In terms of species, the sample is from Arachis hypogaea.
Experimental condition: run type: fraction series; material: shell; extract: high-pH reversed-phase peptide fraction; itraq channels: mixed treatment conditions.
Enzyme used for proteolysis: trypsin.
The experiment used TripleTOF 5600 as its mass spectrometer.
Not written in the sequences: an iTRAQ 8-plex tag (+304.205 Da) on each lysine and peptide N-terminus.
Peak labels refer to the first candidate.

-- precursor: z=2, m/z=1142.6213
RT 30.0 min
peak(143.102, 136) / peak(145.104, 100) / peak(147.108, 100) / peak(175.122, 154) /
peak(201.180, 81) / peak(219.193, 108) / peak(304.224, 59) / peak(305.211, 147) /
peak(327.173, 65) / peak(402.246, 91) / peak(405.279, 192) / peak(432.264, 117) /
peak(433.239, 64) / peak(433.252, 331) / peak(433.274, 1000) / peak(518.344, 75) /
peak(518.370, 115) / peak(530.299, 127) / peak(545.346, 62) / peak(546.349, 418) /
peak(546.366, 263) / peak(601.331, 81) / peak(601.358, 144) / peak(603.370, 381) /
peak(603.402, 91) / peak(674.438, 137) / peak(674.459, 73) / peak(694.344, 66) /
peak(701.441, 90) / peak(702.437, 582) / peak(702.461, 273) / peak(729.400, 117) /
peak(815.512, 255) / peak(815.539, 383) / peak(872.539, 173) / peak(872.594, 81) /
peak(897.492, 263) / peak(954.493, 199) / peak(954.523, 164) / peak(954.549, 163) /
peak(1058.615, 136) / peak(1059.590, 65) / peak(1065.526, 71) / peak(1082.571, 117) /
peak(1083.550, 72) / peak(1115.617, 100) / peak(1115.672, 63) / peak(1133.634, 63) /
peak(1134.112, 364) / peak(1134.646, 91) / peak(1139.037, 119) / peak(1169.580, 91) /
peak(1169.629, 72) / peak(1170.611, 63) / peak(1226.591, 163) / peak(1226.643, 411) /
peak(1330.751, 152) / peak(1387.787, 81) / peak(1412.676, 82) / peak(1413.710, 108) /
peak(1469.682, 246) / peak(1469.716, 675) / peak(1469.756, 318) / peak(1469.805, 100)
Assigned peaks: 305.21 -> cleaved tag | 402.25 -> y3 | 405.28 -> a1 | 433.27 -> b1 | 518.37 -> a2 | 530.30 -> y4 | 546.35 -> b2 | 601.33 -> y5 | 603.37 -> b3 | 702.44 -> b4 | 729.40 -> y6 | 815.54 -> b5 | 872.54 -> b6 | 897.49 -> y8 | 954.52 -> y9 | 1058.62 -> b7 | 1065.53 -> y10-NH3 | 1082.57 -> y10 | 1115.67 -> b8 | 1133.63 -> prec-H2O(2+) | 1134.11 -> prec-NH3(2+) | 1169.58 -> y11 | 1226.64 -> y12 | 1330.75 -> b10 | 1387.79 -> b11 | 1412.68 -> y13 | 1469.72 -> y14
Rank 1: QIGVIGWGSQGPAQAQNLR, near certain, 99%
PTMs: only the fixed ones | Elemental formula: C93[13C]7H162N31[15N]O29 | Share of listed intensity explained: 58% | Bond coverage: 15 of 18 | Precursor neutral mass: 2283.228 Da | Order not shown by the fragments: P12-A13, N17-R19